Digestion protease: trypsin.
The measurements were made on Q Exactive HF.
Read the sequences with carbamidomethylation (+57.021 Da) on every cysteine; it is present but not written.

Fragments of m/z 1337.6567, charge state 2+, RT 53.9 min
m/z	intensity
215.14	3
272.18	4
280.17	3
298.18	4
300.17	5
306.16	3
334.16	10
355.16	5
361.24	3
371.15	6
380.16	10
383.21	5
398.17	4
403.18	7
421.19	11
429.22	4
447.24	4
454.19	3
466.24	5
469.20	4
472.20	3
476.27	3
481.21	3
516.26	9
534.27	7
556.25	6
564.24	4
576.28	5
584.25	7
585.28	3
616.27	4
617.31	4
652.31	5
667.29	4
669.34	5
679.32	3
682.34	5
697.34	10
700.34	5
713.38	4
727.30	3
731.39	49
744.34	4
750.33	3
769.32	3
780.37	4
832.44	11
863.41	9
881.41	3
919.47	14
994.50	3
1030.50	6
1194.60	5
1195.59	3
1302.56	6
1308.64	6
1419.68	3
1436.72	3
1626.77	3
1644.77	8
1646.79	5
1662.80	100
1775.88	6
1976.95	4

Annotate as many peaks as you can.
{"int. LT": 215.14, "int. WL-CO": 272.18, "int. WL": 300.17, "int. FW-CO": 306.16, "int. FW": 334.16, "int. PEQ": 355.16, "y3": 361.24, "int. PSAD": 371.15, "b3-H2O": 380.16, "b3": 398.17, "int. SFW-H2O": 403.18, "int. SFW": 421.19, "int. FWL": 447.24, "int. PEQN": 469.20, "int. PSADT": 472.20, "y4": 476.27, "int. SFWL": 534.27, "b4": 584.25, "a5": 669.34, "b5-H2O": 679.32, "b5": 697.34, "y7-H2O": 713.38, "y7": 731.39, "int. PEQNFQ": 744.34, "b6-H2O": 780.37, "y8": 832.44, "b7-H2O": 881.41, "y9": 919.47, "b8-H2O": 994.50, "y10-NH3": 1030.50, "y11": 1194.60, "y12": 1308.64, "y13-NH3": 1419.68, "y15-H2O": 1644.77, "y15": 1662.80, "y16": 1775.88}

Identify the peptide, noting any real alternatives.
YSFWLTTIPEQNFQSTPSADTLK, 99%

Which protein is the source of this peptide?
Collagen alpha-2(IV) chain (Col4a2, P08122), residues 1667 to 1689.